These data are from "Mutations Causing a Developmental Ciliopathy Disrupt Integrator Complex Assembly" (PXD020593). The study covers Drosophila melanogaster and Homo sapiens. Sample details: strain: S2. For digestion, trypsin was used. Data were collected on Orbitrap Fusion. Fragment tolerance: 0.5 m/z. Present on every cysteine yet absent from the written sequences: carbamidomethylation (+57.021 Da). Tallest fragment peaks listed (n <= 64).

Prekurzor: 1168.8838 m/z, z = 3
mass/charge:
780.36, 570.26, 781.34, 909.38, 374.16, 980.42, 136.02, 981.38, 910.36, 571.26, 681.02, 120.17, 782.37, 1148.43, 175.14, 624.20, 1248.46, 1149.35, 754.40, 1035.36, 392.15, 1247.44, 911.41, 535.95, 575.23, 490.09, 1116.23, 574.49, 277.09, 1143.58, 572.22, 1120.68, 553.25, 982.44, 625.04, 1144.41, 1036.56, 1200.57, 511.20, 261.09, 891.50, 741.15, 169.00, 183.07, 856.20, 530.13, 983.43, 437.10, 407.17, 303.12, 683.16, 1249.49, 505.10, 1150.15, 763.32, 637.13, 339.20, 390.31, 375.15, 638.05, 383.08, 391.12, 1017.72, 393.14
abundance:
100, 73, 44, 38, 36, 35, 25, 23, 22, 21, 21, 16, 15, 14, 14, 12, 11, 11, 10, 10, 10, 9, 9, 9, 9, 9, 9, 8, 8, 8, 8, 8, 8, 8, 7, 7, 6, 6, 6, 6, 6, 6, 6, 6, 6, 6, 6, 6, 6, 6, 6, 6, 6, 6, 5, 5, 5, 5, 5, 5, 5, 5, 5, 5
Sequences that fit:
- LPQTATEDYEVLFEDSSYTN[+0.9840]GYAEPLPVAQR, probability 40%
- something else, probability 60%
Observed mass: 3503.630 Da
Labelled peaks: 780.36 y7; 570.26 y5; 781.34 y7 isotope; 909.38 y8; 374.16 y3; 980.42 y9; 136.02 immonium Y; 981.38 y9 isotope; 910.36 y8 isotope; 571.26 y5 isotope; 681.02 b12++; 120.17 immonium F; 1148.43 b10; 175.14 y1; 624.20 b11++; 1149.35 b10 isotope; 754.40 b13++; 1247.44 b11; 1143.58 y10; 553.25 y5-NH3; 1144.41 y10 isotope; 1200.57 y11; 511.20 b5; 891.50 y8-H2O; 741.15 b7; 183.07 a2; 856.20 b8; 303.12 y2; 763.32 y7-NH3; 339.20 b3; 375.15 y3 isotope